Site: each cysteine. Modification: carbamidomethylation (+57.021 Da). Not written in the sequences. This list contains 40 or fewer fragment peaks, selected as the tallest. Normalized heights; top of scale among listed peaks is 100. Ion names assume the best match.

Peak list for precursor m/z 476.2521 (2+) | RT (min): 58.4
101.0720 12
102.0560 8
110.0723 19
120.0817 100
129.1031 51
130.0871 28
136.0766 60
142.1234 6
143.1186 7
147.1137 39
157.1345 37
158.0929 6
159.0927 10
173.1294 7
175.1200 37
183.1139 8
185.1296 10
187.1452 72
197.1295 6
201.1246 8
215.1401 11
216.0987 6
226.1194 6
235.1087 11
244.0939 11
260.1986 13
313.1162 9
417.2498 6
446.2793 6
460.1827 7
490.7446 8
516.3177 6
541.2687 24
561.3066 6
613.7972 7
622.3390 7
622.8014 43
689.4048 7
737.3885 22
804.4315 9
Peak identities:
147.1137: y1 +K
260.1986: y2 +L
446.2793: y3 +W
561.3066: y4 +D
689.4048: y5 +K
804.4315: y6 +D
129.1031: y1-18
130.0871: y1-17
235.1087: a2
120.0817: F immonium
159.0927: W immonium
Sequences that fit:
  FDKDWLK [0.99]
Chemical formula: C46H66N10O12
Mass error: +3.7 ppm
Intensity explained: 37%
Backbone bonds with an ion: 6 of 6
Organism: Candida albicans
Order not fixed by the main ion series: none

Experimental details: The sample material stems from Candida albicans. Experimental condition: material: isolated mitochondria; extract: FASP trypsin digest. The protease here was trypsin. These are HCD spectra acquired on LTQ Orbitrap Elite.